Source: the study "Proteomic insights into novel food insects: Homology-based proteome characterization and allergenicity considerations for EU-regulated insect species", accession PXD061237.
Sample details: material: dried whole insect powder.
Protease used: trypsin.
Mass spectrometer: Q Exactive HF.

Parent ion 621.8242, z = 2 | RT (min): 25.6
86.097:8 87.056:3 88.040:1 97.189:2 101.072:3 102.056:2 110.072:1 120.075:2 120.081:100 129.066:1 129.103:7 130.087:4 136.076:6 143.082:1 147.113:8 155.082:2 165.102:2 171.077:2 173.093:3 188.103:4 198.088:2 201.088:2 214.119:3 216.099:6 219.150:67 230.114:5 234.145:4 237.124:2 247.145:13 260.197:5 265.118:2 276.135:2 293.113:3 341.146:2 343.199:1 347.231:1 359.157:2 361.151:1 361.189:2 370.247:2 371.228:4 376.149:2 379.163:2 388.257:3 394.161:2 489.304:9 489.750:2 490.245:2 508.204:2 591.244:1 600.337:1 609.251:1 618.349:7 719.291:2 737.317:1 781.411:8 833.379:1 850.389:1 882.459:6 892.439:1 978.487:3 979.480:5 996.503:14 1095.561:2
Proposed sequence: FVNTYETQLK
Estimated probability: 99%
Modified residues: none | Elemental formula: C57H87N13O18 | Calculated mass: 1241.6292 Da | Precursor mass error: +3.7 ppm | Explained intensity: 91% | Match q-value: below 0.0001 | Protein match: Apolipophorins (Q9U943) | Protein positions: 2497-2506 | Observed mass: 1241.634 Da
Ion assignments:
| m/z | ion |
|---|---|
| 86.097 | imm. L/I |
| 87.056 | imm. N |
| 101.072 | imm. Q |
| 102.056 | imm. E |
| 120.081 | imm. F |
| 129.103 | y1-18 |
| 130.087 | y1-17 |
| 136.076 | imm. Y |
| 147.113 | y1 |
| 188.103 | int NT-28 |
| 198.088 | int NT-18 |
| 214.119 | int VN |
| 216.099 | int NT |
| 219.150 | a2 |
| 230.114 | int TQ |
| 237.124 | int TY-28 |
| 247.145 | b2 |
| 260.197 | y2 |
| 265.118 | int TY |
| 293.113 | int YE |
| 341.146 | int ETQ-18 |
| 343.199 | int TQL |
| 359.157 | int ETQ |
| 361.151 | int NTY-18 |
| 361.189 | b3 |
| 370.247 | y3-18 |
| 371.228 | y3-17 |
| 376.149 | int TYE-18 |
| 379.163 | int NTY |
| 388.257 | y3 |
| 394.161 | int TYE |
| 489.304 | y4 |
| 489.750 | y8-18^2 |
| 490.245 | y8-17^2 |
| 508.204 | int NTYE |
| 600.337 | y5-18 |
| 618.349 | y5 |
| 737.317 | b6-17 |
| 781.411 | y6 |
| 882.459 | y7 |
| 978.487 | y8-18 |
| 979.480 | y8-17 |
| 996.503 | y8 |
| 1095.561 | y9 |